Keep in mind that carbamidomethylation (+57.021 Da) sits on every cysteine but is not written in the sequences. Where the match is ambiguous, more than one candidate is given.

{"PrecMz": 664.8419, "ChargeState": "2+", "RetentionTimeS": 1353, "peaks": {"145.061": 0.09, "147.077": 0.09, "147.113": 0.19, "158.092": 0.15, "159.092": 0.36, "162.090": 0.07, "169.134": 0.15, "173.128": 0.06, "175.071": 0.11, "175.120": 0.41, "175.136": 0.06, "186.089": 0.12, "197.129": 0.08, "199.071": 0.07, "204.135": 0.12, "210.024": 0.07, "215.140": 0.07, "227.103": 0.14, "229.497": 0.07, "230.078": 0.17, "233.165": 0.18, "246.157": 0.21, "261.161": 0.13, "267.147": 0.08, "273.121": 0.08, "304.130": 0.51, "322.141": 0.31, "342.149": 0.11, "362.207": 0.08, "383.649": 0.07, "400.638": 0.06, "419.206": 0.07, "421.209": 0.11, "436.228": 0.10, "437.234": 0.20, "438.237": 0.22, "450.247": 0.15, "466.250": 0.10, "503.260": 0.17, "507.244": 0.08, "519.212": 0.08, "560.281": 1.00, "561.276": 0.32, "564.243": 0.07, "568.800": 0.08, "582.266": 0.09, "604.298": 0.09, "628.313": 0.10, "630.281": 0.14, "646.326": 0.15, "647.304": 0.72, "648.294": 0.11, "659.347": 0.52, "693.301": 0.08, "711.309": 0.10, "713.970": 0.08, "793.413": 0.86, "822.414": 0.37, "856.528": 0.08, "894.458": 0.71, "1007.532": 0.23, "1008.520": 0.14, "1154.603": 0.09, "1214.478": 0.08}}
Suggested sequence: SSFLTPEEYKK
Probability correct: 99%
Lower-ranked matches: -
PTMs: none
Calculated mass: 1327.6660 Da
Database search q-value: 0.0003
Stretches of unproven order: P6-K10
Ions assigned: 147.077 a2, 147.113 y1, 175.071 b2, 304.130 b3-H2O, 322.141 b3, 362.207 int. FLT, 421.209 int. EYK, 519.212 int. PEEY, 568.800 y9-H2O++, 647.304 int. PEEYK, 793.413 y6, 894.458 y7, 1007.532 y8, 1154.603 y9

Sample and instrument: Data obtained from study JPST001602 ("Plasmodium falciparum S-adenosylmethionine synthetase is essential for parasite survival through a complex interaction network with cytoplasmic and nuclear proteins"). Protease used: trypsin. Fragmentation by HCD.